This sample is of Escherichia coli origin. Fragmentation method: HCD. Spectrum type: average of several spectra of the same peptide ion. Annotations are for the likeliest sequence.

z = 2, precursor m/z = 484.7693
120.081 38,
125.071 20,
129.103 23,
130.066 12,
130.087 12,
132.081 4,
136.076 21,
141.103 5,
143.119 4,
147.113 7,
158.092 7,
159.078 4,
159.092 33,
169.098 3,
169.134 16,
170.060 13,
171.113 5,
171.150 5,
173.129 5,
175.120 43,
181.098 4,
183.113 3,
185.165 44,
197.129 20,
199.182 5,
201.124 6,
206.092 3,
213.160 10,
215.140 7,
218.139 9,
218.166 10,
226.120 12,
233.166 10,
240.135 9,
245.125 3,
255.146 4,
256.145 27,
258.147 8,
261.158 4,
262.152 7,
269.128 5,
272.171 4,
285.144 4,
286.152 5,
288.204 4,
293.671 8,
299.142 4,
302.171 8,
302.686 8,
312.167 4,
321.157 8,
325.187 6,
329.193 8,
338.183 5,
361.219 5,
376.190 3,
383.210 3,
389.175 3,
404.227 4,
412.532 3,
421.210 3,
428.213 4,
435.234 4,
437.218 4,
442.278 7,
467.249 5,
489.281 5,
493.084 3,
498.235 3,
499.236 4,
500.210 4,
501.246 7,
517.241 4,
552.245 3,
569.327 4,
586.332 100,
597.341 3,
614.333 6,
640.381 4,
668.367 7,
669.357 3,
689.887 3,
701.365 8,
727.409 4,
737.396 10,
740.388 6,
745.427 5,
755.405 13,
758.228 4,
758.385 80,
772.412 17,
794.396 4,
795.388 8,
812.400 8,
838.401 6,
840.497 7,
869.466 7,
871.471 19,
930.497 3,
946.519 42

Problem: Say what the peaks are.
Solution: 586.332 y5, 175.120 y1, 159.092 W immonium, 197.129 b2, 772.412 y6, 169.134 a2, 293.671 y5^2+, 158.092 y1-NH3, 869.466 y7, 262.152 y2, 325.187 internal PQV, 489.281 y4, 361.219 y3, 435.234 y7^2+, 383.210 b3, 245.125 y2-NH3

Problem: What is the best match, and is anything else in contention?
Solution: VPWPQVSR, probability 99%

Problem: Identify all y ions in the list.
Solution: y1, y2, y3, y4, y5, y6 and y7.

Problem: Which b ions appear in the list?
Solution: b2 and b3.